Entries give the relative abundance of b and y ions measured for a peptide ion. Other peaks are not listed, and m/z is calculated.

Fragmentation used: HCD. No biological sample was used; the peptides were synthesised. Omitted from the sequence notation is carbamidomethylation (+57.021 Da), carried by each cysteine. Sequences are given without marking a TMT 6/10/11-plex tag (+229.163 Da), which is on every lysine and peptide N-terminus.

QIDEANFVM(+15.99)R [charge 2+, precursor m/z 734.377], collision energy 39
175.119	79	y1+
322.154	2	y2+
358.229	100	b1+
471.313	26	b2+
586.340	63	b3+
715.382	34	b4+
753.371	1	y6+
786.419	24	b5+
882.414	2	y7+
900.462	50	b6+
1047.531	27	b7+
1146.599	5	b8+

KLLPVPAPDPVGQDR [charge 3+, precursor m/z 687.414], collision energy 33
175.119	7	y1+
294.218	4	b1++
336.177	7	y6++
350.760	22	b2++
407.302	100	b3++
442.217	16	y8++
455.828	22	b4++
475.226	4	y4+
477.736	2	y9++
505.362	87	b5++
526.262	7	y10++
553.889	3	b6++
574.294	1	y5+
587.428	5	b1+
589.407	22	b7++
671.347	82	y6+
695.447	15	b9++
700.512	7	b2+
786.374	3	y7+
813.596	16	b3+
883.427	19	y8+
910.649	2	b4+
954.464	5	y9+
1009.717	18	b5+
1051.517	36	y10+
1150.585	1	y11+
1177.807	3	b7+
1247.638	12	y12+

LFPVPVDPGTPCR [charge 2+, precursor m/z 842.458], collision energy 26
343.254	10	b1+
432.202	1	y3+
490.323	19	b2+
671.335	2	y12++
686.444	9	b4+
687.324	100	y6+
997.592	67	b7+
1194.594	12	y11+
1252.714	1	b10+
1341.662	4	y12+

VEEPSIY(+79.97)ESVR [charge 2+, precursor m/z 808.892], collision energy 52
175.119	100	y1+
274.187	17	y2+
329.239	60	b1+
361.219	27	y3+
458.281	67	b2+
490.262	6	y4+
587.324	56	b3+
684.377	10	b4+
733.292	3	y5+
771.409	23	b5+
884.493	3	b6+
1030.460	2	y8+